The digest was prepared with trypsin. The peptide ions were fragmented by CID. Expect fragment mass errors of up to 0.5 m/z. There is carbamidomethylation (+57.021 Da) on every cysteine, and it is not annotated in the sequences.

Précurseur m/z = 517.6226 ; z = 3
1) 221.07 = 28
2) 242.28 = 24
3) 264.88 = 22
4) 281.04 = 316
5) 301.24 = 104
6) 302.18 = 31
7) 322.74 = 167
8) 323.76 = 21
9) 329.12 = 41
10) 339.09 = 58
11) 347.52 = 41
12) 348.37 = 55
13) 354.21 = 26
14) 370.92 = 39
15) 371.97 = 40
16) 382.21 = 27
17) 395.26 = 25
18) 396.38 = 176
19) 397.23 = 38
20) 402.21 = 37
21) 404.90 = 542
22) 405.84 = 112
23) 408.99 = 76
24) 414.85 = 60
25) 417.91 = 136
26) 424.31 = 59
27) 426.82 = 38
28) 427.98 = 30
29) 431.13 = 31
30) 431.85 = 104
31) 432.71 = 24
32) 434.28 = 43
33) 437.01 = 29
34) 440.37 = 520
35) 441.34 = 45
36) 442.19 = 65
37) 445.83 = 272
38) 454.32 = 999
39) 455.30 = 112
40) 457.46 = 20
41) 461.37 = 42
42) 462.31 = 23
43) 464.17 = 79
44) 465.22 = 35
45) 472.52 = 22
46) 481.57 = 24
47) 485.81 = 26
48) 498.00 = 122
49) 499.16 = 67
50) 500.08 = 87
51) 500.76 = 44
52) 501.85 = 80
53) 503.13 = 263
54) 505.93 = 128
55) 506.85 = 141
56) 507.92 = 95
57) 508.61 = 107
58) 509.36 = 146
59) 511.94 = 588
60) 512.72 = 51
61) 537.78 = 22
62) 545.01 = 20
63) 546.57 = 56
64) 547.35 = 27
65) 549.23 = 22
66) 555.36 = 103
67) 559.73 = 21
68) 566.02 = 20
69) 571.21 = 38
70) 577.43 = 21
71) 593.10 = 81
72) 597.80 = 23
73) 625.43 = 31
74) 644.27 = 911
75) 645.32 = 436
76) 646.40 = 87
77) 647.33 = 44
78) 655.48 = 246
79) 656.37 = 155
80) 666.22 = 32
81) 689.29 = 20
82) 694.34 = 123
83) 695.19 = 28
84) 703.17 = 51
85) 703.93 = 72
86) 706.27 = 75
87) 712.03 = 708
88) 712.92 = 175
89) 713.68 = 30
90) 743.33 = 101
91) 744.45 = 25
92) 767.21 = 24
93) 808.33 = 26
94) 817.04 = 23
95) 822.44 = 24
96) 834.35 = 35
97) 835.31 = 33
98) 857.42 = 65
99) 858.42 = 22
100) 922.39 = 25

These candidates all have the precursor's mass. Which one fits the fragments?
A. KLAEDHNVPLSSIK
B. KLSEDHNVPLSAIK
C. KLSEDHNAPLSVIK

A, i.e. KLAEDHNVPLSSIK. Count of matched b and y ions: 22 for A, 9 for B and 10 for C.

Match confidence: 0.99
Peak assignments: 322.74 [y6²⁺], 404.90 [b7²⁺], 434.28 [y4], 442.19 [b4], 454.32 [b8²⁺], 498.00 [y9²⁺], 503.13 [b9²⁺], 511.94 [p-H2O³⁺], 555.36 [y10²⁺], 644.27 [y6], 645.32 [y6 13C], 655.48 [y12²⁺], 694.34 [b6], 695.19 [b6 13C], 712.03 [y13²⁺], 743.33 [y7], 744.45 [y7 13C], 808.33 [b7], 857.42 [y8], 858.42 [y8 13C]